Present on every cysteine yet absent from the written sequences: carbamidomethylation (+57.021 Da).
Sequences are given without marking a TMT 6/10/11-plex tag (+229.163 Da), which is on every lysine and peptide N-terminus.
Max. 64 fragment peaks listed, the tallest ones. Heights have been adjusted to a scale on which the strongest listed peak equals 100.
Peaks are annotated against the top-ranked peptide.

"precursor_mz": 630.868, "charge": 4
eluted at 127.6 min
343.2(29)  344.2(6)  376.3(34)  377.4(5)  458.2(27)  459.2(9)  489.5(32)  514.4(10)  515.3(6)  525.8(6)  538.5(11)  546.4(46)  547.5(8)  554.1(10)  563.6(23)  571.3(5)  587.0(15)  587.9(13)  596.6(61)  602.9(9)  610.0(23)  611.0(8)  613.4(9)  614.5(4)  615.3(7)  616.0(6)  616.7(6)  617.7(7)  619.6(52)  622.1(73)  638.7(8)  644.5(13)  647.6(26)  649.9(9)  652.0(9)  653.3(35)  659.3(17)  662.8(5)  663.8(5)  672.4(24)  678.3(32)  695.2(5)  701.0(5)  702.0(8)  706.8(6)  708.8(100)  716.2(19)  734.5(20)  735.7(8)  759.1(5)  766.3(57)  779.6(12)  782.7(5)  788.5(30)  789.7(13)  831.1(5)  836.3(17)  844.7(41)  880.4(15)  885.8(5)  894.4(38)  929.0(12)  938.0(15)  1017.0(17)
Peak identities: 376.3 = y1; 489.5 = y2; 546.4 = y3; 734.5 = y5; 619.6 = y10++; 844.7 = b13++; 563.6 = b13+++; 894.4 = b14++; 596.6 = b14+++; 678.3 = b17+++; 547.5 = y3 13C
Interpretation: GRFYAFGRVFSGLVSTGLK
Assignment confidence: very strong, 99%
Modifications: only the fixed ones
Theoretical neutral mass: 2519.4418 Da
Share of listed intensity explained: 32%
Protein match: Elongation factor 2 (EEF2, P13639)
Location: 408-426
Protein's organism: Homo sapiens
Stretches of unproven order: G1-V9, F10-L13, S15-T16

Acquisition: The sample was prepared from Homo sapiens. Cell lysates digested, acetyl-lysine peptides enriched with an antibody, TMT-10plex labelled with a pooled bridge channel, analysed by LC-MS/MS on an Orbitrap Fusion. Experimental condition: material: cells; health: high grade serous ovarian cancer; extract: acetyl-lysine peptide enrichment (acetylome); multiplexed conditions: cell line pairs (platinum-sensitive and resistant), carboplatin 8 h, 24 h or vehicle, plus bridge channel. Proteins were proteolysed with trypsin. MS2 spectra: CID, acquired on Orbitrap Fusion. Expect fragment mass errors of up to 0.5 m/z.